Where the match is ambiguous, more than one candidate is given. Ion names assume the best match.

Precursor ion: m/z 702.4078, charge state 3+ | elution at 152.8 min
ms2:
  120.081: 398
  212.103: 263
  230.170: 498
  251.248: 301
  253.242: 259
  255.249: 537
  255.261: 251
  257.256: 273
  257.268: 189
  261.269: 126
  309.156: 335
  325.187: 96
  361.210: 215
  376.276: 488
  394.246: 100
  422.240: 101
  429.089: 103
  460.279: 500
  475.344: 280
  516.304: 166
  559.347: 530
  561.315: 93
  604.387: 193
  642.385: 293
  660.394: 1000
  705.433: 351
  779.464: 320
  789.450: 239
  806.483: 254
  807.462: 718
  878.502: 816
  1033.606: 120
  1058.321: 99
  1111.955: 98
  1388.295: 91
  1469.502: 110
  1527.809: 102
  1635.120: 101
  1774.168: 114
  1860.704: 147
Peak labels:
y1+ +K(tmt): 376.276
y2+ +V: 475.344
y3+ +E: 604.387
y4+ +T: 705.433
y5+ +T: 806.483
y7+ +NL: 1033.606
b1+ +(tmt)-M: 361.210
b2+ +V: 460.279
b3+ +V: 559.347
b4+ +T: 660.394
b5+ +F: 807.462
b6+ +A: 878.502
b4-H2O+: 642.385
b5-H2O+: 789.450
a5+: 779.464
int. PN: 212.103
int. PPN: 309.156
int. PNL: 325.187
int. PPNL: 422.240
imm. F: 120.081
whole tag: 230.170
Suggested sequence: (tmt)-MVVTFAPPNLTTEVK(tmt)
Match confidence: 0.99
Modifications: a TMT 6/10/11-plex tag on the N-terminus and a TMT 6/10/11-plex tag on K15 | Mass error: +0.4 ppm | Share of listed intensity explained: 71% | Observed mass: 2104.202 Da | Order not shown by the fragments: N9-L10

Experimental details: Organism(s): Cyprinodon variegatus. Conditions of this sample: run type: fraction series; material: liver; sex: male; TMT mix: 5 ethinyl estradiol 100 ng/L pools and 5 solvent control (DMSO) pools; time: 7 days exposure. Digested with trypsin. Recorded on LTQ Orbitrap Elite.